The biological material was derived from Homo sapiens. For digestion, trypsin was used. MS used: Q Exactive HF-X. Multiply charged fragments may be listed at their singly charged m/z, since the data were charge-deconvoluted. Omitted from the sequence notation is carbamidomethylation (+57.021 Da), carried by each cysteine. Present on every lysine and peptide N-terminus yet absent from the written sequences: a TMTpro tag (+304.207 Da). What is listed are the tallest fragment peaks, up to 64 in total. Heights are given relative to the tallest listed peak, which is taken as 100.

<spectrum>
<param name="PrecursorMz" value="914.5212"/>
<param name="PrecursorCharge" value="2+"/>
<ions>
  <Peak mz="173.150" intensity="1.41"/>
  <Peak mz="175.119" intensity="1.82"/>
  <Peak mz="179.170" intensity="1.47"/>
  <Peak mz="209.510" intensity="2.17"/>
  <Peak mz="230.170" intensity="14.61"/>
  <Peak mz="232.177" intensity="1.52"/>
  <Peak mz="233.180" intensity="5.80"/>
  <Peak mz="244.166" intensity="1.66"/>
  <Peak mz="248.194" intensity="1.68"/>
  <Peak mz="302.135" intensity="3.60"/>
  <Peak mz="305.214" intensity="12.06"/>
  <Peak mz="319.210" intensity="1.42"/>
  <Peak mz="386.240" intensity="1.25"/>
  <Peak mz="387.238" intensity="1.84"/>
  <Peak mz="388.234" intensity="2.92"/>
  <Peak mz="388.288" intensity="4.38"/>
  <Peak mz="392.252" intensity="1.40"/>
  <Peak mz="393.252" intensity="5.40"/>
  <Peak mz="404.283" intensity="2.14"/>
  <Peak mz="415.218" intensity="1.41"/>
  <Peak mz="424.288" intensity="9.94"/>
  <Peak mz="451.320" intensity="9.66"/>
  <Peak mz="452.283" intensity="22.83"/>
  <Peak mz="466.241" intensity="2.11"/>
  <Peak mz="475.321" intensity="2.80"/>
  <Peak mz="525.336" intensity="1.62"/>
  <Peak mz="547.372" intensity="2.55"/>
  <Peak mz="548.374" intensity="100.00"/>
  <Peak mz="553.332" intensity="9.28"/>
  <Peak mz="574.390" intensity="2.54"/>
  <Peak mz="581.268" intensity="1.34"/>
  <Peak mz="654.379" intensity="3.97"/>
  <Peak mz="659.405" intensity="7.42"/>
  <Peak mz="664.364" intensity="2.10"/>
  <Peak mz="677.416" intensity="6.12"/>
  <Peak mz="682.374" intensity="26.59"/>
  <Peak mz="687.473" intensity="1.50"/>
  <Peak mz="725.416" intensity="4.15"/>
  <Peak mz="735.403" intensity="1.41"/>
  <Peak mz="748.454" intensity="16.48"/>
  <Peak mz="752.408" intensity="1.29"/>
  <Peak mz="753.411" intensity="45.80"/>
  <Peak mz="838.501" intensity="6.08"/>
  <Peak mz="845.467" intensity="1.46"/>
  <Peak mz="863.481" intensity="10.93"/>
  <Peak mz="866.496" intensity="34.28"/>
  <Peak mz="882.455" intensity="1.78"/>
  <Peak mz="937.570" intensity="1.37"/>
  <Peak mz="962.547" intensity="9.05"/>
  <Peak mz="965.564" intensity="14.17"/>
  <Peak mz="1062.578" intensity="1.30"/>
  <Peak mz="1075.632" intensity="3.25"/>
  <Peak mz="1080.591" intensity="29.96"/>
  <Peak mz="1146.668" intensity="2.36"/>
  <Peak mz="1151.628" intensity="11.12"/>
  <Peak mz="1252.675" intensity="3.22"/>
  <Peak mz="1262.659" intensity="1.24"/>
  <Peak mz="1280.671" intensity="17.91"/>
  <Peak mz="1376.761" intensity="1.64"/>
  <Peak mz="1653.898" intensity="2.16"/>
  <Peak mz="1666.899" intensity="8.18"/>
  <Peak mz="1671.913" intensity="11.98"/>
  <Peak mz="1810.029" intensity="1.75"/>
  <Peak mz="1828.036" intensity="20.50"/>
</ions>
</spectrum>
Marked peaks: y1 = 451.320; y2 = 548.374; y3 = 677.416; y4 = 748.454; y5 = 863.481; y6 = 962.547; y7 = 1075.632; y8 = 1146.668; y10 = 1376.761; b1 = 452.283; b2 = 553.332; b3 = 682.374; b4 = 753.411; b5 = 866.496; b6 = 965.564; b7 = 1080.591; b8 = 1151.628; b9 = 1280.671; y3-18 = 659.405; y5-18 = 845.467; b3-18 = 664.364; b4-18 = 735.403; b7-18 = 1062.578; b9-18 = 1262.659; a1 = 424.288; a2 = 525.336; a3 = 654.379; a4 = 725.416; a5 = 838.501; a6 = 937.570; a9 = 1252.675; precursor = 1828.036; int. TEA = 302.135; int. TEAI = 415.218; whole tag = 305.214
Interpretation: FTEAIVDAEPK (prob. 0.99)
Elemental formula: C71[13C]14H136N14[15N]4O25 | Calculated monoisotopic mass: 1827.0275 Da | Bonds covered: 10 of 10 | Source protein: Target of Nesh-SH3 (ABI3BP, Q7Z7G0) | Position in protein: 81-91 | Species: Homo sapiens | Observed mass: 1827.028 Da